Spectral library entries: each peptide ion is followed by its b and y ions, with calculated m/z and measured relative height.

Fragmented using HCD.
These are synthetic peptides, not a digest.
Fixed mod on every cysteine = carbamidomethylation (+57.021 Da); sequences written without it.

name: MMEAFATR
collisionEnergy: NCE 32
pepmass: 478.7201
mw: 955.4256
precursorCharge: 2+
peak_mz: [175.119,247.640,263.088,276.167,347.204,392.131,413.200,463.168,494.272,565.309,610.236,681.273,694.352,782.321,825.392]
abundance: [16,1,24,5,18,9,2,1,22,44,1,1,100,1,41]
ann: ["y1","y4^2","b2","y2","y3","b3","y7^2","b4","y4","y5","b5","b6","y6","b7","y7"]

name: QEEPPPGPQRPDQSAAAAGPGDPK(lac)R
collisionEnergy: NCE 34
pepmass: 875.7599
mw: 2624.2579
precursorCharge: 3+
peak_mz: [175.119,258.108,371.198,387.151,399.709,472.288,484.204,581.257,587.315,644.336,741.389,798.410,869.448,940.485,945.974,974.485,1011.522,1023.012,1071.538,1082.559,1120.064,1169.591,1184.586,1249.107,1297.650,1509.729]
abundance: [16,13,7,13,5,100,2,2,1,3,15,23,17,10,4,8,8,34,33,3,52,3,5,2,11,3]
ann: ["y1","b2","y6^2","b3","y7^2","y3","b4","b5","y4","y5","y6","y7","y8","y9","y18^2","y19^2","y10","y20^2","y21^2","y11","y22^2","y12","y23^2","y24^2","y13","y15"]

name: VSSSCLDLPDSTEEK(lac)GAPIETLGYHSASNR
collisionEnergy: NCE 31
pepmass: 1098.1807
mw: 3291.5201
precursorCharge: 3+
peak_mz: [175.119,187.108,289.162,336.165,376.194,446.207,447.231,502.749,534.263,617.794,671.322,674.336,722.863,786.892,834.385,860.883,886.950,891.407,951.471,959.450,1004.491,1015.993,1029.980,1066.516,1105.538,1110.032,1167.546,1201.568,1216.072,1230.078,1234.581,1262.557,1272.614,1330.128,1347.665,1386.670,1444.718,1459.174,1515.755,1572.776,1772.893,1901.935]
abundance: [13,10,2,4,4,1,4,2,8,6,12,1,30,13,9,1,6,18,3,2,8,5,2,11,10,13,6,1,100,1,7,1,20,16,1,8,26,1,2,7,1,1]
ann: ["y1","b2","y2","y6^2","y3","y8^2","y4","y9^2","y5","y11^2","y6","y12^2","y13^2","y15^2","y7","b15^2","y16^2","y8","y17^2","b9","y9","y18^2","b19^2","y19^2","y10","y20^2","y21^2","b22^2","y22^2","b23^2","y11","b12","y23^2","y24^2","y12","y25^2","y13","b27^2","y14","y15","y16","y17"]

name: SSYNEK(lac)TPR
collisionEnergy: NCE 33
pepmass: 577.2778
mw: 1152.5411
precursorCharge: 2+
peak_mz: [175.071,175.119,272.172,338.135,351.693,373.219,408.714,452.178,490.246,573.336,581.220,702.378,816.421,979.484,1066.516]
abundance: [5,28,28,1,1,11,1,1,100,19,1,17,34,13,1]
ann: ["b2","y1","y2","b3","y5^2","y3","y6^2","b4","y7^2","y4","b5","y5","y6","y7","y8"]

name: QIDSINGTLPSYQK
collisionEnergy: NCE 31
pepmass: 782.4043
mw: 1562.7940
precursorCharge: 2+
peak_mz: [147.113,242.150,275.171,357.177,438.235,444.209,504.261,525.267,557.293,604.320,622.320,671.336,728.357,735.404,829.405,893.473,1007.516,1039.542,1120.600,1207.632,1322.659,1435.743]
abundance: [44,25,16,9,12,9,1,5,3,6,100,2,4,16,2,21,76,1,2,7,18,2]
ann: ["y1","b2","y2","b3","y3","b4","y9^2","y4","b5","y11^2","y5","b6","b7","y6","b8","y8","y9","b10","y10","y11","y12","y13"]